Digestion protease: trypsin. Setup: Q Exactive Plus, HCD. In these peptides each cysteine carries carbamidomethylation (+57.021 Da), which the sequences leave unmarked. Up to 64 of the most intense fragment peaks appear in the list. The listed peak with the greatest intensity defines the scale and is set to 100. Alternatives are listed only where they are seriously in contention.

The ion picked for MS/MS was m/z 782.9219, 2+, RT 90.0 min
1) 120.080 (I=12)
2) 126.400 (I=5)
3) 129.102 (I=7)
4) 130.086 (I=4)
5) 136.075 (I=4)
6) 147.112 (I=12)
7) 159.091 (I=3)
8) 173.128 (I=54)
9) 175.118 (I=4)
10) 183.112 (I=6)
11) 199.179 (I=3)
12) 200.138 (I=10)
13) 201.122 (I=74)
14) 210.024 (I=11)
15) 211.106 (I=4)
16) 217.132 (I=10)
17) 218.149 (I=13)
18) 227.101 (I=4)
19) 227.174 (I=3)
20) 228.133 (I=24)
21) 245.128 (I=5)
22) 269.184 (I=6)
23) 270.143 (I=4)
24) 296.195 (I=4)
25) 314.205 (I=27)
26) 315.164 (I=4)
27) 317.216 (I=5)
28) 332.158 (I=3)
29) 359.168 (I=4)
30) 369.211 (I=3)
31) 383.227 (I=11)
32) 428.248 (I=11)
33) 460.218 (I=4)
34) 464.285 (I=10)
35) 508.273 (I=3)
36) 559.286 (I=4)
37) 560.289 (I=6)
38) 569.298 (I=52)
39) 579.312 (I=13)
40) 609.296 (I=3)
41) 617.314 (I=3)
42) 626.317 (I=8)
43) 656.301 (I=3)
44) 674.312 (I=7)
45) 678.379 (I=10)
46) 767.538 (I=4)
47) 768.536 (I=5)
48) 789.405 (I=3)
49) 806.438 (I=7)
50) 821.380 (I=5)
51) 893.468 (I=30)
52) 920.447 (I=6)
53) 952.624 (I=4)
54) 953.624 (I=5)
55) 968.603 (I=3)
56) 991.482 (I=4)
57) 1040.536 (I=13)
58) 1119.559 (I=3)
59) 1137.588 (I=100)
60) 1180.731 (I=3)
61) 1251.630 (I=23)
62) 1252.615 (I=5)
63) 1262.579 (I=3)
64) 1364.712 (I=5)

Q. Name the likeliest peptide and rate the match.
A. SLLNPFSQVDFVAK, probability 99%

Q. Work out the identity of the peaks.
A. 1137.588 is y10, 201.122 is b2, 173.128 is a2, 569.298 is y10(2+), 893.468 is y8, 314.205 is b3, 228.133 is internal-LN, 1251.630 is y11, 1040.536 is y9, 218.149 is y2, 579.312 is y5, 120.080 is imm(F), 147.112 is y1, 428.248 is b4, 464.285 is y4, 217.132 is internal-PF-28, 200.138 is y2-18, 678.379 is y6, 626.317 is y11(2+), 806.438 is y7, 674.312 is internal-PFSQVD, 129.102 is y1-18, 560.289 is y10-18(2+), 183.112 is b2-18, 245.128 is internal-PF, 317.216 is y3, 1364.712 is y12, 559.286 is internal-PFSQV, 296.195 is b3-18, 130.086 is y1-17, 460.218 is internal-PFSQ, 315.164 is internal-SQV, 359.168 is internal-NPF, 789.405 is y7-17, 332.158 is internal-PFS, 199.179 is internal-LL-28, 508.273 is b5-17, 227.174 is internal-LL, 617.314 is y11-18(2+)

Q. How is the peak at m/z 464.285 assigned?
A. m/z 464.285: y4, the last 4 residues (FVAK), charge 1+.